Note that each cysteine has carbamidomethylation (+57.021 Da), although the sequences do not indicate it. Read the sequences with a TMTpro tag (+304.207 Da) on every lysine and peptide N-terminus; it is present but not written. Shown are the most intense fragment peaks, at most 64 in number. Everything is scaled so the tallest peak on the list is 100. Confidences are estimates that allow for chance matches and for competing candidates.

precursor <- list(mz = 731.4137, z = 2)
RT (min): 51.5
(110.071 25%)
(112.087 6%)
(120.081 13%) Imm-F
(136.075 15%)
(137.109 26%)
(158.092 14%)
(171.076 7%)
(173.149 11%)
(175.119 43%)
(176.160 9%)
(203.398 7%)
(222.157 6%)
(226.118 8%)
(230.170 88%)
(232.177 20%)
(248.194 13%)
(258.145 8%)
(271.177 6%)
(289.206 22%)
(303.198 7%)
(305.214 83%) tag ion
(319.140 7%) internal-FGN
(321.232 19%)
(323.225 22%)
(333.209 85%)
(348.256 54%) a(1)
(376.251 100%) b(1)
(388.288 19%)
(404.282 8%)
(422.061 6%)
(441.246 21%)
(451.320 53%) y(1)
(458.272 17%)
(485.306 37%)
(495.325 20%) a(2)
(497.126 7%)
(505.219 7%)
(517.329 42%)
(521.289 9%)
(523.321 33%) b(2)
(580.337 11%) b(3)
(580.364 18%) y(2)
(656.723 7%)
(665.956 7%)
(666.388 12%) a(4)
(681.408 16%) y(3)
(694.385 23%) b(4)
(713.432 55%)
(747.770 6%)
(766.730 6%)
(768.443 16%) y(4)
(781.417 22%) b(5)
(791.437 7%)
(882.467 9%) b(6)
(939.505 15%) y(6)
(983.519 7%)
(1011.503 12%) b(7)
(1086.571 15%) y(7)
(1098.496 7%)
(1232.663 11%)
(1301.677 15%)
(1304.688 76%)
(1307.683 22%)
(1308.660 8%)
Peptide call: AFGNSTEK
Estimated probability: 0.99
Other contenders: none in contention
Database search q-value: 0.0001; Protein match: Ubiquitin carboxyl-terminal hydrolase 16 (Usp16, Q99LG0); Residues: 325-332; Taxon: Mus musculus; Precursor neutral mass: 1460.813 Da

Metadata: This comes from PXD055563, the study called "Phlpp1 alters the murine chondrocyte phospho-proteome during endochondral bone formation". The sample originates from Mus musculus. Sample details: material: chondrocytes; extract: total protein (unenriched); fraction: 08. Digestion protease: trypsin. The peptides were measured on Orbitrap Fusion Lumos.